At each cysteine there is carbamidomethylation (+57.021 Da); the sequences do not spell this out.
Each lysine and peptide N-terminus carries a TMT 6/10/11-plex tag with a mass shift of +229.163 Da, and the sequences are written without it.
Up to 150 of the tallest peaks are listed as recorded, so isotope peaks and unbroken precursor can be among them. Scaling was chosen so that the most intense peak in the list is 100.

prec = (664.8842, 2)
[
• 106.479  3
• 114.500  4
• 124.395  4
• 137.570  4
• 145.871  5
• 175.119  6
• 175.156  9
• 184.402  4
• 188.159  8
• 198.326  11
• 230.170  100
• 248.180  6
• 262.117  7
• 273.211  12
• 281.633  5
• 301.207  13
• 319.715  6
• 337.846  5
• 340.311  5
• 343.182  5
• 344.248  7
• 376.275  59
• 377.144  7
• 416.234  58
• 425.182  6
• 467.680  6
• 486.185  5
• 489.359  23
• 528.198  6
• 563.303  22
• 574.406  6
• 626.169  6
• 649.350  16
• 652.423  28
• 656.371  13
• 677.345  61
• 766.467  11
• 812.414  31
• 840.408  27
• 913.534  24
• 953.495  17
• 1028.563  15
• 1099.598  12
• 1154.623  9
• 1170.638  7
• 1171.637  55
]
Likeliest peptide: ADFNYIK
Assignment confidence: secure
Modifications: only the fixed ones | Theoretical neutral mass: 1327.7542 Da | Error: -0.3 ppm | Matched intensity: 73% | Protein match: Serine/threonine-protein kinase SMG1 (Smg1, Q8BKX6) | Organism: Mus musculus | Neutral mass: 1327.754 Da | Stretches of unproven order: none
Fragment assignments: 230.170 cleaved tag; 262.117 internal FN; 273.211 a1; 301.207 b1; 376.275 y1; 377.144 internal DFN; 416.234 b2; 425.182 internal FNY; 489.359 y2; 563.303 b3; 649.350 a4; 652.423 y3; 656.371 p-NH3 2+; 677.345 b4; 766.467 y4; 812.414 a5; 840.408 b5; 913.534 y5; 953.495 b6; 1028.563 y6

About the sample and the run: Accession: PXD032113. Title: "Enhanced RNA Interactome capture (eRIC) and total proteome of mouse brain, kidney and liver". Source organism: Mus musculus. Experimental condition: strain: C57BL/6J; genotype: wild type. Digestion of the proteins employed trypsin. The instrument in this experiment was Orbitrap Fusion Lumos.